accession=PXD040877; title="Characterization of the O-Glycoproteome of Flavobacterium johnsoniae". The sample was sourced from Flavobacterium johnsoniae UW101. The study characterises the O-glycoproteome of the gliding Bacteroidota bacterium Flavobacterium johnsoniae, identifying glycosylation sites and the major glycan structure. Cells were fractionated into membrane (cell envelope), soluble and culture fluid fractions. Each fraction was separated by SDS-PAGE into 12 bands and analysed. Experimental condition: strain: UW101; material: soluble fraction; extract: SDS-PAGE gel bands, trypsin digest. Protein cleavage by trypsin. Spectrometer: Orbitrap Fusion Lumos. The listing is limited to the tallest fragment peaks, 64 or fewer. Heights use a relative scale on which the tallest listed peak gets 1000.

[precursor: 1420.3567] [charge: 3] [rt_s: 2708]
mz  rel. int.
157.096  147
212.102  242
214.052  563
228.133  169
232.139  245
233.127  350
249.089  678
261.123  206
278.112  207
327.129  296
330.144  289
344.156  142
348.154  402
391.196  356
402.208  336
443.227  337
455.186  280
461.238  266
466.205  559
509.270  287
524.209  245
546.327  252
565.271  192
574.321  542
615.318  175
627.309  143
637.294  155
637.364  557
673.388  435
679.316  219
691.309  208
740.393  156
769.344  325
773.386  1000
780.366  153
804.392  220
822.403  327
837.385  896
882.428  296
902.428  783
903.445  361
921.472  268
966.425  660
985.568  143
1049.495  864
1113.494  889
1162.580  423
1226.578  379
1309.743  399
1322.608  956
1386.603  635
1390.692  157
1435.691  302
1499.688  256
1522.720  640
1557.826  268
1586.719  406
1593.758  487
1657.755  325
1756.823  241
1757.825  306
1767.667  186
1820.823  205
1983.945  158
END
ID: TM(ox)PYSLLVKPSPNLPNDQSINLYASLC(cam)LFEGTNVSM(ox)GR (high)
Modifications: oxidation on M2, carbamidomethylation on C27 and oxidation on M36
Elemental formula: C186H296N48O60S3
Backbone bonds with an ion: 18 of 37
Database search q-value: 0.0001
Organism: Flavobacterium johnsoniae
Identified fragments: y_2 at 232.139; b_2 at 249.089; PND internal at 327.129; PYS-H2O internal at 330.144; PYS internal at 348.154; NLY internal at 391.196; y_4-CH4SO at 402.208; PNDQ internal at 455.186; PYSL internal at 461.238; y_4 at 466.205; PSPNL internal at 509.270; y_5 at 565.271; PYSLL internal at 574.321; y_6-CH4SO at 615.318; PYSLLV internal at 673.388; y_6 at 679.316; b_6-H2O at 691.309; y_8-CH4SO at 773.386; y_7 at 780.366; b_7-H2O at 804.392; b_7 at 822.403; y_8 at 837.385; y_9-CH4SO at 902.428; b_8 at 921.472; y_9 at 966.425; b_9-CH4SO at 985.568; y_10-CH4SO at 1049.495; y_10 at 1113.494; y_11-CH4SO at 1162.580; y_11 at 1226.578; y_12-CH4SO at 1322.608; y_12 at 1386.603; y_13-CH4SO at 1435.691; y_13 at 1499.688; y_14-CH4SO at 1522.720; b_14 at 1557.826; y_14 at 1586.719; y_15-CH4SO at 1593.758; y_15 at 1657.755; y_16-CH4SO at 1756.823; y_16-CH4SO 13C at 1757.825; y_16 at 1820.823; y_18-CH4SO at 1983.945